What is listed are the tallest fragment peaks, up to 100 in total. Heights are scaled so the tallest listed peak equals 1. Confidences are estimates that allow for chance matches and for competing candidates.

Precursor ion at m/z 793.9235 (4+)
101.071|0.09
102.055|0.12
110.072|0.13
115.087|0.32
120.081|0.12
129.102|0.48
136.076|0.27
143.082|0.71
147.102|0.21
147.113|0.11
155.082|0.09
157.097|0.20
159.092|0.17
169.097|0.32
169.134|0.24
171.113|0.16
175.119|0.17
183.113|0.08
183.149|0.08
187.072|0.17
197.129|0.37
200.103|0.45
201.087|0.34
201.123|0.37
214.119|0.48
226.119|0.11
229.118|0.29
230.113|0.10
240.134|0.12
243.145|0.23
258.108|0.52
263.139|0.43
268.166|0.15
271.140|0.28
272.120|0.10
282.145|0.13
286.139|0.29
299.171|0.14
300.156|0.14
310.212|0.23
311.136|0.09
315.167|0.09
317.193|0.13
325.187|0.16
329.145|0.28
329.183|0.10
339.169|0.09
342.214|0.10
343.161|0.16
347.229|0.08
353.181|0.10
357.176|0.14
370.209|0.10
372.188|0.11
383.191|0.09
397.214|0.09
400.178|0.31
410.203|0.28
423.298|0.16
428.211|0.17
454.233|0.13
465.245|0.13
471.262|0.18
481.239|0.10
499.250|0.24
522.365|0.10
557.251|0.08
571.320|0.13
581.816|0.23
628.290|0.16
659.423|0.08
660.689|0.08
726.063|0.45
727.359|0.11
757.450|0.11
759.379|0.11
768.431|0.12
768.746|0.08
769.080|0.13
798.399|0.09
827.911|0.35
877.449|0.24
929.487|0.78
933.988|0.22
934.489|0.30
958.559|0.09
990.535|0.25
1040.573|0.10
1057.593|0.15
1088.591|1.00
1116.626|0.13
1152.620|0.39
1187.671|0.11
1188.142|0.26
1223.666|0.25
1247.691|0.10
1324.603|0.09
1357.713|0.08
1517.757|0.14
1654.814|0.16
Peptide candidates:
1. AAAEGVEVAAGAPVLLVHC[+57.0215]ATQKPLC[+57.0215]LEAAR, high
PTMs: carbamidomethylation on C19 and carbamidomethylation on C26
Error: +3.7 ppm
Backbone bonds with an ion: 19 of 30
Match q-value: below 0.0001
Neutral mass: 3171.665 Da
Residues whose order the peaks leave open: G11-A12, P13-V14, A20-K23, P24-E28
Assignments: y19++ 1088.591 | y8 929.487 | b2 143.082 | int. AEG 258.108 | b3 214.119 | int. GV-CO 129.102 | int. AAG 200.103 | y19+++ 726.063 | y21++ 1152.620 | int. PV 197.129 | int. VE-CO 201.123 | y14++ 827.911 | int. AE 201.087 | int. AP 169.097 | a2 115.087 | b5 400.178 | y16++ 13C 934.489 | int. EGV 286.139 | int. VE 229.118 | int. AAEG 329.145 | int. AAGA 271.140 | y22++ 1188.142 | y17++ 990.535 | y23++ 1223.666 | y15++ 877.449 | b6 499.250 | int. PV-CO 169.134 | int. PVL 310.212 | y16++ 933.988 | int. GV 157.097 | int. EG 187.072 | y1 175.119 | b7 628.290 | int. PVLL 423.298 | y14 1654.814 | int. VA 171.113 | int. GAPV 325.187 | b4 343.161 | int. APV 268.166 | int. AEGV 357.176 | int. VAAG 299.171 | int. EVA 300.156 | y13 1517.757 | y8++ 465.245 | imm. H 110.072 | y21+++ 13C 769.080 | y3 317.193 | int. EVA-H2O 282.145 | imm. E 102.055 | a5 372.188 | int. GAP 226.119 | y13++ 759.379 | b8 727.359 | int. PVLLV 522.365 | b6-H2O 481.239 | int. TQ 230.113 | imm. Q 101.071 | b9 798.399 | a4 315.167 | y21+++ 768.746 | y17+++ 660.689 | int. PVLLVH 659.423 | y12 1357.713

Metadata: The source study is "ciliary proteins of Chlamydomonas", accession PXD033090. The sample comes from Chlamydomonas reinhardtii. Experimental condition: strain: 21gr (CC-1690, mt+); genotype: wild type; material: cilia. Protease: trypsin. The fragmentation method was HCD, and the measurements were made on Q Exactive HF.